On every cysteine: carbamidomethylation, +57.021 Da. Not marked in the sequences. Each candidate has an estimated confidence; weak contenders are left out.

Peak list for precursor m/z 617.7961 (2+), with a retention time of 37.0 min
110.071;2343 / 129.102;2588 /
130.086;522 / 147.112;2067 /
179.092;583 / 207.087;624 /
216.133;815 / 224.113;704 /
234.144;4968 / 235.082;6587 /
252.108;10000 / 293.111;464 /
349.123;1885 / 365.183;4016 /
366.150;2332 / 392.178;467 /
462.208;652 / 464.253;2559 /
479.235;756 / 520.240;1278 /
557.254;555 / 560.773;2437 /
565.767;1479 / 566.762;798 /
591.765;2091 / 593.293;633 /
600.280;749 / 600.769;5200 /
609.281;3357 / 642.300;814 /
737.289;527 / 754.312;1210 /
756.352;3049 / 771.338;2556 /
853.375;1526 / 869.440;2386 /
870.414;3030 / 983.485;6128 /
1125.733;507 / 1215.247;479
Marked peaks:
147.112 → y1
234.144 → y2
365.183 → y3
464.253 → y4
593.293 → y5
756.352 → y6
869.440 → y7
983.485 → y8
560.773 → y9++
252.108 → b2
366.150 → b3
479.235 → b4
642.300 → b5
771.338 → b6
870.414 → b7
129.102 → y1-H2O
130.086 → y1-NH3
216.133 → y2-H2O
235.082 → b2-NH3
349.123 → b3-NH3
462.208 → b4-NH3
754.312 → b6-NH3
853.375 → b7-NH3
224.113 → a2
609.281 → p-NH3++
293.111 → internal-YE
392.178 → internal-YEV
520.240 → internal-NLYE
110.071 → imm(H)
First choice: NHNLYEVMSK
Confidence in the match: very strong
Modifications: none
Elemental formula: C53H83N15O17S
Calculated monoisotopic mass: 1233.5812 Da
Share of listed intensity explained: 84%
Protein match: Bridging integrator 2 (BIN2, Q9UBW5)
Residues: 228-237
Species: Homo sapiens
Precursor neutral mass: 1233.578 Da
Stretches of unproven order: none

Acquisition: The sample was prepared from Homo sapiens. Fragmentation was done with HCD.